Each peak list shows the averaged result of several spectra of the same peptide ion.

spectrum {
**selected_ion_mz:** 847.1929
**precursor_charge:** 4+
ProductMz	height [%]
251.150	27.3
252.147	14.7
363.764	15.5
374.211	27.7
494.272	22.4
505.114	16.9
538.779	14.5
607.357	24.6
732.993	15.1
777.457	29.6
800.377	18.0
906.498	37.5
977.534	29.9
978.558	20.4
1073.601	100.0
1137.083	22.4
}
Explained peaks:
mz,ion
494.272,y4
607.357,y5 +I
777.457,y7 +GL
906.498,y8 +E
977.534,y9 +A
251.150,b2 +LH
1073.601,b9
Candidates:
1. LHVLLRPEDLRVEEIN[Deamidated]DDNHAEGLIGYVR (45%)
2. LHVLLRPEDLRVEEINDDN[Deamidated]HAEGLIGYVR (45%)
Same sequence; the site is what is uncertain.
Source protein: Spermidine/putrescine import ATP-binding protein PotA (potA, P69874)
Protein positions: 290-318
Taxon: Escherichia coli

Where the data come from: Species sampled: Escherichia coli. For these spectra the fragmentation method was HCD.